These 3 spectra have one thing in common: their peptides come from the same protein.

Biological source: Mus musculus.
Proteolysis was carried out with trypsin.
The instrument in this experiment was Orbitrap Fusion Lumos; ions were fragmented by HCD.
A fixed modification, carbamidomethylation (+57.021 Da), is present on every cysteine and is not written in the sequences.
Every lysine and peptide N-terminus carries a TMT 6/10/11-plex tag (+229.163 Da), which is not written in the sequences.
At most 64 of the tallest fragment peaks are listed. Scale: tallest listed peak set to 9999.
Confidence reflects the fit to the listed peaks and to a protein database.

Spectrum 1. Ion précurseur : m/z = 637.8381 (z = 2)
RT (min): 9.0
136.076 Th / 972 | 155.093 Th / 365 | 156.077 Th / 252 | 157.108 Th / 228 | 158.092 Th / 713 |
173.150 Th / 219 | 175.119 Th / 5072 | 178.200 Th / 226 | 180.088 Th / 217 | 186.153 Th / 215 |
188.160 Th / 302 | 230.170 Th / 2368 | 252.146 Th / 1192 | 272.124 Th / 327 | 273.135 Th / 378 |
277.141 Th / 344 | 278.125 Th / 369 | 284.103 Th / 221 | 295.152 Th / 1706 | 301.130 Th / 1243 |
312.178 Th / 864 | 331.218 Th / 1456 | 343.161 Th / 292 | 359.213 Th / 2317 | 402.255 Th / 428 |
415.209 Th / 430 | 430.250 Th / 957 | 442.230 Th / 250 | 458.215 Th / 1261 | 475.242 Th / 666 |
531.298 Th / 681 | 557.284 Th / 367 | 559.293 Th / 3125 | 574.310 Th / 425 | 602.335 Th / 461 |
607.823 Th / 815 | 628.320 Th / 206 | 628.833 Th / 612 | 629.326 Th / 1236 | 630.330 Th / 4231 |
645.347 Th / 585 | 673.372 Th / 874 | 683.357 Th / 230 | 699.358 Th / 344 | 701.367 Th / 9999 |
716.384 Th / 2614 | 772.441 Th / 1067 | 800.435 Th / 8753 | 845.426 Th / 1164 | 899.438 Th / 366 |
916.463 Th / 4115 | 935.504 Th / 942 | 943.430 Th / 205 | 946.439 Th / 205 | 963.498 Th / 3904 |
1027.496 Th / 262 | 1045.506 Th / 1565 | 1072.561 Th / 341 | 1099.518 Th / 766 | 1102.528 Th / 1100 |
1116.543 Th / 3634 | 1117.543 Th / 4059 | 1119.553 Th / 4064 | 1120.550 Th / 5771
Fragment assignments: 175.12 = y1; 312.18 = y2; 475.24 = y3; 574.31 = y4; 645.35 = y5; 716.38 = y6; 845.43 = y7; 916.46 = y8; 359.21 = b1; 430.25 = b2; 559.29 = b3; 630.33 = b4; 701.37 = b5; 800.44 = b6; 963.50 = b7; 157.11 = y1-H2O; 158.09 = y1-NH3; 295.15 = y2-NH3; 458.22 = y3-NH3; 557.28 = y4-NH3; 628.32 = y5-NH3; 699.36 = y6-NH3; 899.44 = y8-NH3; 683.36 = b5-H2O; 331.22 = a1; 402.26 = a2; 531.30 = a3; 602.34 = a4; 673.37 = a5; 772.44 = a6; 935.50 = a7; 628.83 = p-H2O^2; 629.33 = p-NH3^2; 272.12 = int(AEA); 273.14 = int(YH-CO); 301.13 = int(YH); 343.16 = int(AEAA); 136.08 = Y immonium; 230.17 = cleaved tag
Suggested sequence: EAEAAVYHR
Conf.: 0.99

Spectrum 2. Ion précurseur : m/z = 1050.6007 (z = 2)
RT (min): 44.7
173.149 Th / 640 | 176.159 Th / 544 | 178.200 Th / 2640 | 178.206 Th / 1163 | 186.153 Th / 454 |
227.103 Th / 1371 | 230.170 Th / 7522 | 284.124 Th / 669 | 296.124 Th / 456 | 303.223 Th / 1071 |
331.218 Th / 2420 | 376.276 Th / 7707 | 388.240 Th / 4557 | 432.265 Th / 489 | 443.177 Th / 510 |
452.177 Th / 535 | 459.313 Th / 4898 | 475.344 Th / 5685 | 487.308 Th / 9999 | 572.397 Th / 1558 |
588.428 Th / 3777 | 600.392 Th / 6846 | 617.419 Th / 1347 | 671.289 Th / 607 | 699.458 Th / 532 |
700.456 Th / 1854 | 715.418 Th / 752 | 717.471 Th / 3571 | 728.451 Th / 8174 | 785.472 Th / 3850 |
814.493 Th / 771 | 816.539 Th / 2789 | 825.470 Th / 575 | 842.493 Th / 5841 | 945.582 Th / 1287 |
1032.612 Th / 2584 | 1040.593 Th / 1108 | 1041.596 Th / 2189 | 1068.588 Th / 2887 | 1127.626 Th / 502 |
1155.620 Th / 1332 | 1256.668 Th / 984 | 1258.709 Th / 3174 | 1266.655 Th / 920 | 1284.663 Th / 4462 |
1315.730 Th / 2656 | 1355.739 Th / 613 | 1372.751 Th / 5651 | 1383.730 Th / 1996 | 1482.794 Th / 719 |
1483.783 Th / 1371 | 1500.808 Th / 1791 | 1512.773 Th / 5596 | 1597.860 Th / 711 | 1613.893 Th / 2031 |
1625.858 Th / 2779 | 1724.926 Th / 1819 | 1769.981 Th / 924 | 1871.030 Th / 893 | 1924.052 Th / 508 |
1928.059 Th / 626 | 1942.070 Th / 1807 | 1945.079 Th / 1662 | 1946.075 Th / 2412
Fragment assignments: 376.28 = y1; 475.34 = y2; 588.43 = y3; 717.47 = y4; 816.54 = y5; 945.58 = y6; 1032.61 = y7; 1258.71 = y9; 1315.73 = y10; 1372.75 = y11; 1500.81 = y12; 1613.89 = y13; 1769.98 = y15; 331.22 = b1; 388.24 = b2; 487.31 = b3; 600.39 = b4; 728.45 = b5; 785.47 = b6; 842.49 = b7; 1068.59 = b9; 1155.62 = b10; 1284.66 = b11; 1383.73 = b12; 1512.77 = b13; 1625.86 = b14; 1724.93 = b15; 699.46 = y4-H2O; 1482.79 = y12-H2O; 1483.78 = y12-NH3; 825.47 = b7-NH3; 1266.66 = b11-H2O; 303.22 = a1; 459.31 = a3; 572.40 = a4; 700.46 = a5; 814.49 = a7; 1040.59 = a9; 1127.63 = a10; 1256.67 = a11; 1355.74 = a12; 1597.86 = a14; 1041.60 = p-H2O^2; 227.10 = int(PE); 284.12 = int(GPE); 443.18 = int(PESE); 671.29 = int(PESEVE); 230.17 = cleaved tag
Suggested sequence: TGVLQGGPESEVEIVK
Conf.: 0.99

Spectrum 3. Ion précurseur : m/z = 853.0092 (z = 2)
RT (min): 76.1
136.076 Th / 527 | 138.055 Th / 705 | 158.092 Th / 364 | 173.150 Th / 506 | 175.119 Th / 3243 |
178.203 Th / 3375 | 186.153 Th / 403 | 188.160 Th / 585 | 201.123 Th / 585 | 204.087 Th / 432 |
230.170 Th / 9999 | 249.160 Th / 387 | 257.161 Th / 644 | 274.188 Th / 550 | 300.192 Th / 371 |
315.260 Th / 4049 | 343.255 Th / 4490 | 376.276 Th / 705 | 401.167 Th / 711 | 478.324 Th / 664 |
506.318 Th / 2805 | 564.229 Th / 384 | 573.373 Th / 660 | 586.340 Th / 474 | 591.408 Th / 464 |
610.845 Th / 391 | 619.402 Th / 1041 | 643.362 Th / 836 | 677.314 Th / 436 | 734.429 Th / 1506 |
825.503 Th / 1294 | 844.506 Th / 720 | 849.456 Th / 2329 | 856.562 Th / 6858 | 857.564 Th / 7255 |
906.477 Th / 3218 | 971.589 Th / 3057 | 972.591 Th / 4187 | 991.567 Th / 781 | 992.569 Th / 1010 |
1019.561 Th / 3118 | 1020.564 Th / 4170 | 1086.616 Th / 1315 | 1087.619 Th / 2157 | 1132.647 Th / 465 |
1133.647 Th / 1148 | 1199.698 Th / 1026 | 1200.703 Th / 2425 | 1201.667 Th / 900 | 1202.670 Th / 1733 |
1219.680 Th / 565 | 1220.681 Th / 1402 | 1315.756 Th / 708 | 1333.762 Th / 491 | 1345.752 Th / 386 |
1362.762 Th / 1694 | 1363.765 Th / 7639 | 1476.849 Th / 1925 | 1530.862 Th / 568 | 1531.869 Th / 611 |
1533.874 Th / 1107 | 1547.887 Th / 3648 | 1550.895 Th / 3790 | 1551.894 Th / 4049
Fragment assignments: 175.12 = y1; 274.19 = y2; 573.37 = y5; 856.56 = y8; 971.59 = y9; 1086.62 = y10; 1199.70 = y11; 1362.76 = y12; 343.26 = b1; 506.32 = b2; 619.40 = b3; 734.43 = b4; 849.46 = b5; 906.48 = b6; 1019.56 = b7; 1132.65 = b8; 1219.68 = b9; 158.09 = y1-NH3; 257.16 = y2-NH3; 1201.67 = b9-H2O; 315.26 = a1; 478.32 = a2; 591.41 = a3; 991.57 = a7; 300.19 = int(SLV); 401.17 = int(IDDG); 136.08 = Y immonium; 230.17 = cleaved tag; 857.56 = y8 13C
Suggested sequence: IYIDDGLISLVVR
Conf.: 0.99

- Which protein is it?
  Pyruvate kinase PKLR (Pklr, P53657).

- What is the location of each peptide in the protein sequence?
  TGVLQGGPESEVEIVK (164-179), IYIDDGLISLVVR (217-229), EAEAAVYHR (427-435).

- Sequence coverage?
  Coverage: 38 of 574 residues, 7%.